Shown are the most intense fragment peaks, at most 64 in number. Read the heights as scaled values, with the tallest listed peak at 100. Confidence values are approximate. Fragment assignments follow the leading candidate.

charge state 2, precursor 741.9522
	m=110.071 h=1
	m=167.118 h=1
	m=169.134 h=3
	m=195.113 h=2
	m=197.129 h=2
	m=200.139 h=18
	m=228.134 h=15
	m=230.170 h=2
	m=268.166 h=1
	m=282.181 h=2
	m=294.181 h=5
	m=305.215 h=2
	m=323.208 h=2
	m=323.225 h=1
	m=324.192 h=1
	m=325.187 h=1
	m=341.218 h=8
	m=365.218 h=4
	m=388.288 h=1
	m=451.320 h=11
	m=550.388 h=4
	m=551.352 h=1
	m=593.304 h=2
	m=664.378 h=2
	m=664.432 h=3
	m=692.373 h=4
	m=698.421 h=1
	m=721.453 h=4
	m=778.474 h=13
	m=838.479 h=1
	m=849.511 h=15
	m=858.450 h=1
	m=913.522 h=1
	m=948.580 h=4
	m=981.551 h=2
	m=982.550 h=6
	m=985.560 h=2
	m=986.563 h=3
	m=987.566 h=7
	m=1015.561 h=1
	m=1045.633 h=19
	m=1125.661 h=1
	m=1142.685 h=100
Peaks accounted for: 167.12 is int. PP-CO, 169.13 is int. PV-CO, 195.11 is int. PP, 197.13 is int. PV, 200.14 is a(2), 228.13 is b(2), 268.17 is int. PVA, 294.18 is int. PPV, 305.22 is cleaved tag, 323.21 is b(3)-H2O, 324.19 is b(3)-NH3, 325.19 is int. PVAG, 341.22 is b(3), 365.22 is int. PPVA, 451.32 is y(1), 550.39 is y(2), 664.43 is y(3), 721.45 is y(4), 778.47 is y(5), 849.51 is y(6), 948.58 is y(7), 1015.56 is b(11)-NH3, 1045.63 is y(8), 1125.66 is y(9)-NH3, 1142.69 is y(9)
Candidates:
1. NLIPPVAGGNVK(+304.21) (confident, 99%)
Modifications: a TMTpro tag on K12
Molecular formula: C61[13C]7H116N16[15N]2O18
Precursor neutral mass: 1481.890 Da
Order not shown by the fragments: N1-L2

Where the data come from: The sample was prepared from Rattus norvegicus. The sample: material: hippocampus; time: young adult (8 weeks old at start); tmt mix: ethanol gavage and water gavage rats; fraction: 4. Digestion of the proteins employed trypsin. Tandem mass spectra were obtained on Q Exactive HF.